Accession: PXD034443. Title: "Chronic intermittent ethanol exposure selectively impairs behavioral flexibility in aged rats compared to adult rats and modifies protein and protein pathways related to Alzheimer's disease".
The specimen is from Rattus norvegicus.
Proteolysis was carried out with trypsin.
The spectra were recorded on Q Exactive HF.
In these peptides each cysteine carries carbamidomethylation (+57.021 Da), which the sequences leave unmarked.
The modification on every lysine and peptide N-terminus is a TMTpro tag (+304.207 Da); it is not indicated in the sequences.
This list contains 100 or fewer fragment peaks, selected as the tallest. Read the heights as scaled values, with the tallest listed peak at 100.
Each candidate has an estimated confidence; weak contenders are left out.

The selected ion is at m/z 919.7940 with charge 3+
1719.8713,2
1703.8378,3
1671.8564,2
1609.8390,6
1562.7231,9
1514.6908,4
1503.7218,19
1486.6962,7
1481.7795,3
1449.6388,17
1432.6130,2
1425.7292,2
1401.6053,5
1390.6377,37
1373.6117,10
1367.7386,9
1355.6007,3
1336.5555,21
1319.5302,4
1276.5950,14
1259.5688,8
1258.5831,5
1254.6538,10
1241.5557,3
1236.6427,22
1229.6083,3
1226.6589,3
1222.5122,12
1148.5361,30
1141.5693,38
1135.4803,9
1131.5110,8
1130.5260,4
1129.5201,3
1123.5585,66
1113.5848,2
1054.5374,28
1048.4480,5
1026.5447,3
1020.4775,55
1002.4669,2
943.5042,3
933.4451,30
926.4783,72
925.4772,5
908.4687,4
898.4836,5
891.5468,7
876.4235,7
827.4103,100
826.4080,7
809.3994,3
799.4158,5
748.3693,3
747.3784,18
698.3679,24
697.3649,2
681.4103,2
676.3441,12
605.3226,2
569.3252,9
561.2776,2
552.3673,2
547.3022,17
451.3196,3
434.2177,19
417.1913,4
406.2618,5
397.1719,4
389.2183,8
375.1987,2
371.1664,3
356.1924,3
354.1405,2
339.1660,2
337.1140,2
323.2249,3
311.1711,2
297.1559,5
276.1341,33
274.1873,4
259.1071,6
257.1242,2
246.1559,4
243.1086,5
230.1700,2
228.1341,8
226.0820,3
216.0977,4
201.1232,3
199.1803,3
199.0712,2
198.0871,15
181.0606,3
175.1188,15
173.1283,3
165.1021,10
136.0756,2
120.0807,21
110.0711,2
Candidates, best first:
#1 TYEEVQSIINQQSGEAEICVR	0.99
Mods: only the fixed ones; Elemental formula: C110[13C]7H190N30[15N]2O42S; Calculated mass: 2756.3612 Da; Intensity explained: 75%; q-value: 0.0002; Source protein: Protein piccolo (Pclo, Q9JKS6); Residues: 4513-4533; Stretches of unproven order: none
What each peak is: 175.1188 (y1), 274.1873 (y2), 434.2177 (y3), 547.3022 (y4), 676.3441 (y5), 747.3784 (y6), 876.4235 (y7), 933.4451 (y8), 1020.4775 (y9), 1148.5361 (y10), 1276.5950 (y11), 1390.6377 (y12), 1503.7218 (y13), 1703.8378 (y15), 406.2618 (b1), 569.3252 (b2), 698.3679 (b3), 827.4103 (b4), 926.4783 (b5), 1054.5374 (b6), 1141.5693 (b7), 1254.6538 (b8), 1367.7386 (b9), 1481.7795 (b10), 1609.8390 (b11), 417.1913 (y3-NH3), 1002.4669 (y9-H2O), 1130.5260 (y10-H2O), 1131.5110 (y10-NH3), 1258.5831 (y11-H2O), 1259.5688 (y11-NH3), 1373.6117 (y12-NH3), 1486.6962 (y13-NH3), 809.3994 (b4-H2O), 908.4687 (b5-H2O), 1123.5585 (b7-H2O), 1236.6427 (b8-H2O), 799.4158 (a4), 898.4836 (a5), 1026.5447 (a6), 1226.6589 (a8), 173.1283 (internal SI-CO), 198.0871 (internal QS-H2O), 201.1232 (internal SI), 216.0977 (internal QS), 228.1341 (internal VQ), 243.1086 (internal NQ), 257.1242 (internal QQ), 356.1924 (internal INQ), 371.1664 (internal NQQ), 136.0756 (Y immonium)
Looks chimeric with: NADLHSGTELTLDNSMTPPSDPALPLETK/4 at m/z 918.98, with 451.3196 (y1), 552.3673 (y2), 605.3226 (b3), 681.4103 (y3), 891.5468 (y5), 1229.6083 (b9), 1671.8564 (b13)